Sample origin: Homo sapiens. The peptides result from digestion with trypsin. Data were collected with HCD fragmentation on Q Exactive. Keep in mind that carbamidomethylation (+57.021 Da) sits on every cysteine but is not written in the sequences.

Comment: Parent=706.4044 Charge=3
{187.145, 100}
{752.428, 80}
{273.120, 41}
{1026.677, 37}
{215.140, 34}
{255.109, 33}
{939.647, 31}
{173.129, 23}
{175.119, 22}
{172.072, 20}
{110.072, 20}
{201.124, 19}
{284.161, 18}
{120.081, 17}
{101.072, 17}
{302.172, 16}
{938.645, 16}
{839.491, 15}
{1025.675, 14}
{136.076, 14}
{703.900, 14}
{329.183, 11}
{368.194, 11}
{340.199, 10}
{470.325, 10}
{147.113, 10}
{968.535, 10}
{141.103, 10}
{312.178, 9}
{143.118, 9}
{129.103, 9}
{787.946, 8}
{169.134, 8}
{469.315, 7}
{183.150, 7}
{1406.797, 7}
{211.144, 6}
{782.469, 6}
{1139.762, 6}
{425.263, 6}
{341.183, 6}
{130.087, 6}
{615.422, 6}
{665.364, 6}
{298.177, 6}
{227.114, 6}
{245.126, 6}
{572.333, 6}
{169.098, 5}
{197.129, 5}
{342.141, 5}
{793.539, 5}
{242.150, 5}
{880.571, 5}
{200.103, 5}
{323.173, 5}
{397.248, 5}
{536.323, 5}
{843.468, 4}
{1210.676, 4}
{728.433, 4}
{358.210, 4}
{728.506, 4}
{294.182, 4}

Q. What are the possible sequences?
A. TLSLQAPPVK(gg)EGPLFIHR, very high, 99%

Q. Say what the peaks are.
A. 187.145 [a2], 752.428 [y12^2+], 215.140 [b2], 173.129 [LS-CO internal], 175.119 [y1], 110.072 [immonium H], 201.124 [LS internal], 284.161 [b3-H2O], 120.081 [immonium F], 101.072 [immonium Q], 302.172 [b3], 839.491 [y7], 703.900 [y11^2+], 329.183 [SLQ internal], 968.535 [y8], 141.103 [AP-CO internal], 312.178 [y2], 787.946 [y13^2+], 183.150 [PL-CO internal], 1406.797 [y11], 211.144 [PL internal], 782.469 [y6], 425.263 [y3], 665.364 [PPVK(gg)E internal], 572.333 [y4], 169.098 [AP internal], 197.129 [b2-H2O], 242.150 [LQ internal], 200.103 [QA internal], 397.248 [b4-H2O], 536.323 [PPVK(gg) internal], 843.468 [y14-NH3^2+], 1210.676 [y9], 294.182 [PPV internal]